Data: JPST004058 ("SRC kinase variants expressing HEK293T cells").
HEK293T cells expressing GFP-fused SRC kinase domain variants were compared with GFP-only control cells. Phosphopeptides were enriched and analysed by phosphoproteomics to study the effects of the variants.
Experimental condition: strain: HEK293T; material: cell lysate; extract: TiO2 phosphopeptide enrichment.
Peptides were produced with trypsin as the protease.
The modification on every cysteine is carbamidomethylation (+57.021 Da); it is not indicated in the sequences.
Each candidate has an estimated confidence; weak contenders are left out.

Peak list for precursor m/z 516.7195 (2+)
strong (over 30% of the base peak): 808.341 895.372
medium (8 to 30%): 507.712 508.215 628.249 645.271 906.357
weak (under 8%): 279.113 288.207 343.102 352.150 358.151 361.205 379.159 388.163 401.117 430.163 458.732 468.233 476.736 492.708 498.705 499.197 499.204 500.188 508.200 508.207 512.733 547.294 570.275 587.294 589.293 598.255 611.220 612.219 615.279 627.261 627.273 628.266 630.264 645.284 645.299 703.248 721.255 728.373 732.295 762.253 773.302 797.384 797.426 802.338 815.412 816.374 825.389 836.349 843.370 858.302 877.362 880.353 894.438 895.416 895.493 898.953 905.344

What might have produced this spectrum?
HSYQVY(ph)R
Certainty: almost certain, 99%

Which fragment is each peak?
internal VY(ph): 343.10
internal SYQ: 379.16
b3: 388.16
y2-NH3: 401.12
b4-NH3: 499.20
y3-H2O: 499.20
y3-NH3: 500.19
parent-H2O(2+): 507.71
parent-NH3(2+): 508.21
parent-H2O(2+)+i: 508.22
a5: 587.29
b5-NH3: 598.26
b5: 615.28
y4-H2O: 627.26
y4-NH3: 628.25
y4: 645.27
y5: 808.34
b6: 858.30
y6-H2O: 877.36
y6: 895.37

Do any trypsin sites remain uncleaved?
Zero.

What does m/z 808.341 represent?
The ion at m/z 808.341 is y5, corresponding to the last 5 residues (YQVYR), charge 1+.

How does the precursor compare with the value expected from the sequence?
The computed m/z is 516.7186; the error is therefore +1.8 ppm.

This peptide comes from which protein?
Neuroepithelial cell-transforming gene 1 protein (NET1, Q7Z628), residues 422 to 428.